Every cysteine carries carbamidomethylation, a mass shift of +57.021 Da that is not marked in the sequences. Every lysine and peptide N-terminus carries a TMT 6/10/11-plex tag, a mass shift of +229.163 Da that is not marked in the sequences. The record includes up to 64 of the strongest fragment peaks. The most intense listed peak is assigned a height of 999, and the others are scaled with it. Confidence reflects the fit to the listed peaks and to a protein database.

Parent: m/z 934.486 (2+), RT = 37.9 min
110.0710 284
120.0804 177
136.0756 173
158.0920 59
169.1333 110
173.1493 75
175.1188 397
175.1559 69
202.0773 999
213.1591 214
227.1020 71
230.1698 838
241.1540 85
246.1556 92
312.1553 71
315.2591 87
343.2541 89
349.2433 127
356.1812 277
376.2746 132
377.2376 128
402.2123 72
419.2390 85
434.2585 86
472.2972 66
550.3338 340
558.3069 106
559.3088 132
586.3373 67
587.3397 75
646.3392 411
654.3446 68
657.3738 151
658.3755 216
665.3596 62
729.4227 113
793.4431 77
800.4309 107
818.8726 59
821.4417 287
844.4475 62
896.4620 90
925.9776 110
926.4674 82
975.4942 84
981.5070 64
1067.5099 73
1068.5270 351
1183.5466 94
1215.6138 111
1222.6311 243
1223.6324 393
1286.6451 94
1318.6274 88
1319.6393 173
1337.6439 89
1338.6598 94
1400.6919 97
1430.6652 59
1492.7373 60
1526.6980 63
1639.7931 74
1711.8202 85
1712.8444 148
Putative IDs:
  FGPN(deam)SIEVEDVYIR: moderate, 70%
  FGPN(deam)SIEVEDVYLR: very low, 30%
Measured neutral mass: 1866.957 Da
What each peak is (first sequence): 120.0804 immonium F; 136.0756 immonium Y; 158.0920 y1-NH3; 175.1188 y1; 230.1698 cleaved tag; 349.2433 a1; 377.2376 b1; 434.2585 b2; 550.3338 y4; 646.3392 b4; 665.3596 y5; 925.9776 p-NH3++; 975.4942 b7; 1222.6311 y10; 1318.6274 b10; 1319.6393 y11-H2O; 1337.6439 y11

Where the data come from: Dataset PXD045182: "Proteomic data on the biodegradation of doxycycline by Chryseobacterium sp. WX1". Taxonomy: Chryseobacterium sp. P567. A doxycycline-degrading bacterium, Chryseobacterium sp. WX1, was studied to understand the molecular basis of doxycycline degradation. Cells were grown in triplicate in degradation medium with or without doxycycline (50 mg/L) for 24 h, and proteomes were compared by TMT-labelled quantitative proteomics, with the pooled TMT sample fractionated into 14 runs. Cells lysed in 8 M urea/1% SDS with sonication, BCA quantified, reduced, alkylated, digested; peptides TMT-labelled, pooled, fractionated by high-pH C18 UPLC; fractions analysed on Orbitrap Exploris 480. Sample details: strain: WX1; material: cells; time: 24 h; medium: doxycycline degradation medium. Digested with trypsin. Recorded with HCD fragmentation (instrument: Orbitrap Exploris 480).